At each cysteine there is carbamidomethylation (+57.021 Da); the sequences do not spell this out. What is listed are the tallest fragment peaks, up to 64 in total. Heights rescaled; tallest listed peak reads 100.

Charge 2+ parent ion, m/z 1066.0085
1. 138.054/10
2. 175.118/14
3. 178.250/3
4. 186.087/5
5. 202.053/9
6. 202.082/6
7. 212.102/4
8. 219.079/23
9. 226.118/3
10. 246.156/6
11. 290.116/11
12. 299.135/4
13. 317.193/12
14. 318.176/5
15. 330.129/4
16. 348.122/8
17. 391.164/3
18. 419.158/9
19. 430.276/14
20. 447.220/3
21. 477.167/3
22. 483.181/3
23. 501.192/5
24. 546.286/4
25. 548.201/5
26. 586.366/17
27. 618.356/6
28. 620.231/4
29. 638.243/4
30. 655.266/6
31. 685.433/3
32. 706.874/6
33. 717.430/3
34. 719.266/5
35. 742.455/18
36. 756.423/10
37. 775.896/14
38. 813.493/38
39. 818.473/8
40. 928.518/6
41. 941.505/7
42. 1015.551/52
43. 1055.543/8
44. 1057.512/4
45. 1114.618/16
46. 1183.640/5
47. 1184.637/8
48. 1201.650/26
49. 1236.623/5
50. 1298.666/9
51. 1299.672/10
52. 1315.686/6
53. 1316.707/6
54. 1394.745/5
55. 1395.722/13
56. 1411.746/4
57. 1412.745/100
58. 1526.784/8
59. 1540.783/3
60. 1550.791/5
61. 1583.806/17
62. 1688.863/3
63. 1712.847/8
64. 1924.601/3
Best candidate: AM(ox)AEEGNPNSVSDAGVGVLAAR
Certainty: almost certain
Molecular formula: C86H143N27O34S; Mass error: +0.6 ppm; Bonds covered: 19 of 21; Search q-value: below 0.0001; Order not fixed by the main ion series: A1-M2, G17-V18
Matched peaks: 175.118 = y1, 246.156 = y2, 317.193 = y3, 430.276 = y4, 586.366 = y6, 685.433 = y7, 742.455 = y8, 813.493 = y9, 928.518 = y10, 1015.551 = y11, 1114.618 = y12, 1201.650 = y13, 1315.686 = y14, 1412.745 = y15, 706.874 = y15 2+, 1526.784 = y16, 1583.806 = y17, 1712.847 = y18, 219.079 = b2, 290.116 = b3, 419.158 = b4, 548.201 = b5, 719.266 = b7, 1183.640 = y13-H2O, 1298.666 = y14-NH3, 1394.745 = y15-H2O, 1395.722 = y15-NH3, 226.118 = b3-CH4SO, 655.266 = b7-CH4SO, 391.164 = a4, 202.082 = internal NS, 212.102 = internal NP, 299.135 = internal PNS, 330.129 = internal AEE, 348.122 = internal M(ox)AE, 477.167 = internal M(ox)AEE, 1299.672 = y14-NH3 isotope

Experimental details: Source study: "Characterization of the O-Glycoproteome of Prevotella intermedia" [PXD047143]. The biological source of the sample is Prevotella intermedia ATCC 25611 = DSM 20706. Sample details: strain: ATCC 25611. Proteins were digested with trypsin. The experiment used Orbitrap Fusion Lumos as its mass spectrometer.